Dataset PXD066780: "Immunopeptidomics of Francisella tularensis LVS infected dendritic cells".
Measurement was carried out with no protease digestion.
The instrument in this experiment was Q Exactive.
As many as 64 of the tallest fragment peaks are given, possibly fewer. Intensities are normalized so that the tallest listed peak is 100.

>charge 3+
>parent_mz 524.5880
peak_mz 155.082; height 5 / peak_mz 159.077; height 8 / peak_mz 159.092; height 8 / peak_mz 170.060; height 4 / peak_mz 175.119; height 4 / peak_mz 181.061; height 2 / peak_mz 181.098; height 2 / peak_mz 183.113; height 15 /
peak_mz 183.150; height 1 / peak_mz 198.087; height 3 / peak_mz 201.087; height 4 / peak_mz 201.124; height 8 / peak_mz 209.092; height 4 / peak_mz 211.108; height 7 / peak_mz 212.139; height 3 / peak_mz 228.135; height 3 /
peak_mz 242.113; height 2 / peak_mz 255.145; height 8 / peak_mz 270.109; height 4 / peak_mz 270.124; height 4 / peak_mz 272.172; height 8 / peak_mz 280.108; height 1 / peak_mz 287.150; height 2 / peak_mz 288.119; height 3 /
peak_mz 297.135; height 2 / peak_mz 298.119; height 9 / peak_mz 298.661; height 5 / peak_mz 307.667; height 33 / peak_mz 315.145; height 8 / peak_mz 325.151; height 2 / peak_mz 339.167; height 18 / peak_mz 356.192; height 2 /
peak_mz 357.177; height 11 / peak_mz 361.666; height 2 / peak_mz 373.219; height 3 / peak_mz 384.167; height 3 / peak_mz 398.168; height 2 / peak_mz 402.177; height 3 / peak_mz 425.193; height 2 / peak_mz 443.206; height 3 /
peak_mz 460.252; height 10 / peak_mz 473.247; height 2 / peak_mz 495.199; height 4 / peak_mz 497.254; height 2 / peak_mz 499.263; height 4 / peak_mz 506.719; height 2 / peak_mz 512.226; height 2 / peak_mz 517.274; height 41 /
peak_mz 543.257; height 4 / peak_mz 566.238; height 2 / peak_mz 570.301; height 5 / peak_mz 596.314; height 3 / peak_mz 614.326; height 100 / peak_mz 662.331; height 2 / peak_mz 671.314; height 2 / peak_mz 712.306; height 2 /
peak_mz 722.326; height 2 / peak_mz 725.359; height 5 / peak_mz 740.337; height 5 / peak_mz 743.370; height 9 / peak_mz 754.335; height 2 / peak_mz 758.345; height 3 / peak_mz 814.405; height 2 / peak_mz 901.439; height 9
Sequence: EVQWQSAEPGSTPR
Reliability: high, 99%
Intensity explained: 81%
Cleavages seen: 11 of 13
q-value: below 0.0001
Explained peaks:
155.082 → int. PG
159.077 → int. SA
159.092 → Imm-W
175.119 → y1
201.087 → int. AE
201.124 → a2
211.108 → b2-H2O
228.135 → int. VQ
242.113 → int. PGS
255.145 → y2-NH3
270.109 → int. SAE-H2O
272.172 → y2
287.150 → int. QW-CO
288.119 → int. SAE
298.661 → y6-H2O(2+)
307.667 → y6(2+)
315.145 → int. QW
339.167 → b3-H2O
356.192 → y3-NH3
357.177 → b3
373.219 → y3
384.167 → int. WQS-H2O
402.177 → int. WQS
443.206 → int. QWQ
460.252 → y4
499.263 → y5-H2O
517.274 → y5
543.257 → b4
596.314 → y6-H2O
614.326 → y6
671.314 → b5
725.359 → y7-H2O
740.337 → b6-H2O
743.370 → y7
758.345 → b6
814.405 → y8
901.439 → y9